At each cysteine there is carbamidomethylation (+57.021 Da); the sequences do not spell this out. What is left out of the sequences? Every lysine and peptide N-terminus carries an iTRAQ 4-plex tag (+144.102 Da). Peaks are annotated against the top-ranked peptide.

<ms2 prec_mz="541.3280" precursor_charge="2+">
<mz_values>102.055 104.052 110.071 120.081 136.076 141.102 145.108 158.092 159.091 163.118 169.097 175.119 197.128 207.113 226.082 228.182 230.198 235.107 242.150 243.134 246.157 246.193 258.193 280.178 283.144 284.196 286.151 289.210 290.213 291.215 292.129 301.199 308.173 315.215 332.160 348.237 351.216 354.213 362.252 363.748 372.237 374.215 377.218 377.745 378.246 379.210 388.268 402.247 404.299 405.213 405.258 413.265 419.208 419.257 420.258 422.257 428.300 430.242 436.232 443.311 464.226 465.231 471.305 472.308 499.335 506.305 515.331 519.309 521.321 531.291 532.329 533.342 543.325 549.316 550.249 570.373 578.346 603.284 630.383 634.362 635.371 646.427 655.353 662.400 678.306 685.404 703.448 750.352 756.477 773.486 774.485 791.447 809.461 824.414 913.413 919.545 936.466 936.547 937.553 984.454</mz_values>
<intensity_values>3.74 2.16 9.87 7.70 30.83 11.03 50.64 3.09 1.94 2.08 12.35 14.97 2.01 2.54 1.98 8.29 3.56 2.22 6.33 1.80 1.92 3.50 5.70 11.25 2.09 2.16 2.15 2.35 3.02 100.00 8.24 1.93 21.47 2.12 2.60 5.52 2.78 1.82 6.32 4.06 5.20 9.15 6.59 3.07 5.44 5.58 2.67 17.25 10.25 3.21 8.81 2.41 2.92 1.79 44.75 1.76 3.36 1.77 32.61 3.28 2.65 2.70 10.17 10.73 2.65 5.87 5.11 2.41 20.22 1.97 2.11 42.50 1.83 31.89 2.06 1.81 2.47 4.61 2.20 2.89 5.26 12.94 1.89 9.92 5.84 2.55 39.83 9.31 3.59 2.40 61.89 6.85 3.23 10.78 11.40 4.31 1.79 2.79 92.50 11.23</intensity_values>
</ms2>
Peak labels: 291.215 [y1] | 420.258 [y2] | 533.342 [y3] | 646.427 [y4] | 703.448 [y5] | 774.485 [y6] | 308.173 [b1] | 379.210 [b2] | 436.232 [b3] | 549.316 [b4] | 662.400 [b5] | 791.447 [b6] | 402.247 [y2-H2O] | 515.331 [y3-H2O] | 756.477 [y6-H2O] | 280.178 [a1] | 351.216 [a2] | 521.321 [a4] | 532.329 [precursor-H2O 2+] | 242.150 [int. AGL] | 243.134 [int. LE] | 284.196 [int. GLL] | 102.055 [imm E] | 136.076 [imm Y] | 145.108 [whole tag]
Proposed peptides: {"YAGLLEK": 0.99}
Modifications: only the fixed ones | Monoisotopic mass: 1080.6423 Da | Precursor mass error: -0.8 ppm | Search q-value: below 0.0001 | Protein's organism: Mus musculus | Measured neutral mass: 1080.641 Da | Order taken from the database: none

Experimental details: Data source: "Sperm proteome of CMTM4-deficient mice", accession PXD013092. Biological source: Mus musculus. Sample conditions: material: sperm; itraq mix: Cmtm4 knockout and wild type. Enzyme: trypsin. The experiment used Q Exactive as its mass spectrometer.